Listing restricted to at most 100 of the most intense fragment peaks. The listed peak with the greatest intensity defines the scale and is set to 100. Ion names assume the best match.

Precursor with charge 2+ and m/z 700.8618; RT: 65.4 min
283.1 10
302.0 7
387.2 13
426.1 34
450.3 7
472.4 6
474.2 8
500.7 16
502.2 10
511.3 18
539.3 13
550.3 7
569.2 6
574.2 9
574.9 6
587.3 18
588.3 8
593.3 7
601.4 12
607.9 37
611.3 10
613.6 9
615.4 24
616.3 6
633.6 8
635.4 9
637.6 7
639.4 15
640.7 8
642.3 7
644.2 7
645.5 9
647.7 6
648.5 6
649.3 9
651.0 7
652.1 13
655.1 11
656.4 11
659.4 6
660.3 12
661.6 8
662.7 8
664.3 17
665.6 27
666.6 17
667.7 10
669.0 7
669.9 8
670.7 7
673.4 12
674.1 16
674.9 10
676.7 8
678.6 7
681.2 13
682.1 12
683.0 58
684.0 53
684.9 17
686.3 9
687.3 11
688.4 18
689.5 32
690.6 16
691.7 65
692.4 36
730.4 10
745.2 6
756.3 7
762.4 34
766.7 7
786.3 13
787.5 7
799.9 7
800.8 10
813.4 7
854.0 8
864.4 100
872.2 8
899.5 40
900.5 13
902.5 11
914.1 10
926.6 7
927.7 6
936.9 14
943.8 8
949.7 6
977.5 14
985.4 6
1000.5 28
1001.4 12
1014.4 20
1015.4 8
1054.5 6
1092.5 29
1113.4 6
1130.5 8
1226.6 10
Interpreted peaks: 387.2: y_3 +VIR | 615.4: y_5 +LD | 762.4: y_6 +F | 899.5: y_7 +H | 1000.5: y_8 +T | 550.3: y_9(2+) +V | 607.9: y_10(2+) +D | 665.6: y_11(2+) +D | 302.0: b_3 +ADD | 639.4: b_6 +VTH | 786.3: b_7 +F | 1014.4: b_9 +LD | 1113.4: b_10 +V | 1226.6: b_11 +I | 474.2: a_5 | 502.2: b_5 or y_4 | 691.7: precursor-H2O(2+) | 616.3: y_5 13C | 787.5: b_7 13C | 900.5: y_7 13C | 1001.4: y_8 13C | 1015.4: b_9 13C
Possible identities:
1. ADDVTHFLDVIR	0.99
Theoretical neutral mass: 1399.7096 Da | Precursor error: -0.4 ppm | Share of listed intensity explained: 29% | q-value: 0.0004 | Order not shown by the fragments: L8-D9

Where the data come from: Proteolysis was carried out with trypsin. MS2 fragmentation method: CID. The fragment scans are low resolution (about ±0.5 m/z).